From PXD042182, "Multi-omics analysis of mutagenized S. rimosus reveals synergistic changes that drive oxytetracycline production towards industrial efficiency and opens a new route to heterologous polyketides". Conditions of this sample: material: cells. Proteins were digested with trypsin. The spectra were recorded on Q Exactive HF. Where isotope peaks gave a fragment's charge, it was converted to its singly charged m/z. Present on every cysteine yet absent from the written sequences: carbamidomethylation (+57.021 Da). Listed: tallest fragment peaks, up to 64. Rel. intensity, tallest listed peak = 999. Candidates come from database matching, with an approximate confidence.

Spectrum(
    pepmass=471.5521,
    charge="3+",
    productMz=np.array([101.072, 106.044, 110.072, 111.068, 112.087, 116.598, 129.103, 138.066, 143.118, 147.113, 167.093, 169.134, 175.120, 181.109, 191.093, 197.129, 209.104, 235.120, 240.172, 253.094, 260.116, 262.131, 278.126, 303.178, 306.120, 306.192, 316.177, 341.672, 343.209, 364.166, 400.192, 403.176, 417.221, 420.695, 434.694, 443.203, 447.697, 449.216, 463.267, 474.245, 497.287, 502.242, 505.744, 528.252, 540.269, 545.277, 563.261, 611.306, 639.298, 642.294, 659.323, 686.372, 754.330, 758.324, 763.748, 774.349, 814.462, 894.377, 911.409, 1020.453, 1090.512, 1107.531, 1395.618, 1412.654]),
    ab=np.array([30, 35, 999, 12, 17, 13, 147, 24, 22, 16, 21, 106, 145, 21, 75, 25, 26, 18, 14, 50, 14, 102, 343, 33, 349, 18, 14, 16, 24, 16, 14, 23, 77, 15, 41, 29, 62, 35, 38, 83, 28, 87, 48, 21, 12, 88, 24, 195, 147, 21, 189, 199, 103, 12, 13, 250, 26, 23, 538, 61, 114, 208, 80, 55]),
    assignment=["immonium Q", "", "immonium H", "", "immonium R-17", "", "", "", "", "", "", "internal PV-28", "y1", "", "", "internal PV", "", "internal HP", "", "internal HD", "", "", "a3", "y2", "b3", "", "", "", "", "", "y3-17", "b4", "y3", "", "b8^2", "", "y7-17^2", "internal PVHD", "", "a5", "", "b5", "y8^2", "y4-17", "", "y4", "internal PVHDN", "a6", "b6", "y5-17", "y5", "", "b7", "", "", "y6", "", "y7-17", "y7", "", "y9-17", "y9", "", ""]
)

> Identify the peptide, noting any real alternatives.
{"(-17.03)-QGHPVHDNQNQR": "99%"}